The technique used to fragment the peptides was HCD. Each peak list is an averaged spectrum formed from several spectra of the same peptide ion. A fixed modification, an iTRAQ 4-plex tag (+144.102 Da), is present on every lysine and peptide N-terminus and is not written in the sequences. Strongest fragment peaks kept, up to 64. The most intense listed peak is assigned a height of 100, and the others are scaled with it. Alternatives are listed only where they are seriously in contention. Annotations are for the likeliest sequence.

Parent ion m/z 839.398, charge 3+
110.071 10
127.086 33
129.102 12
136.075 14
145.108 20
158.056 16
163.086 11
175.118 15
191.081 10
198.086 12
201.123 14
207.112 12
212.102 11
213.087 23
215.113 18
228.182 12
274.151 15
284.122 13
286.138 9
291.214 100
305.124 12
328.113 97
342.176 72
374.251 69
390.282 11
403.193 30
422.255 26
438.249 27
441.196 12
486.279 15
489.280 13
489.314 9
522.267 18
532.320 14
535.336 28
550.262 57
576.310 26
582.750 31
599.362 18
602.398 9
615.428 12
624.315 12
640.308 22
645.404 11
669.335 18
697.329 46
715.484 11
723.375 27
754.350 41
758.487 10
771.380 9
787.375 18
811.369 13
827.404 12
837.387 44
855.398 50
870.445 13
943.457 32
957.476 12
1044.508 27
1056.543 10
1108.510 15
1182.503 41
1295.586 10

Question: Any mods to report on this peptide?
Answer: Yes. Mods: oxidation on M18.

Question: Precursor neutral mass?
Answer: First m/z − 1.00728, then × 3: 2515.172 Da.

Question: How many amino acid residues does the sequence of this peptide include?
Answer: It contains 19 residues.

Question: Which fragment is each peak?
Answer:
mz,ion
145.108,intact tag
274.151,b1
291.214,y1
328.113,internal PDD
374.251,y2-CH4SO
403.193,b2
438.249,y2
441.196,internal PDDL
489.280,y3-CH4SO
522.267,a3
550.262,b3
576.310,y4-CH4SO
640.308,y4
669.335,a4
697.329,b4
723.375,y5-CH4SO
754.350,b5
787.375,y5
827.404,a6
837.387,b6-H2O
855.398,b6
870.445,y6-CH4SO
957.476,y7-CH4SO
1044.508,y8-CH4SO
1108.510,y8
1182.503,b9
1295.586,b10

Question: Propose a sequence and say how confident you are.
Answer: EEFFGTPDDLISSFFSDM[Oxidation]K
Probability correct: 0.99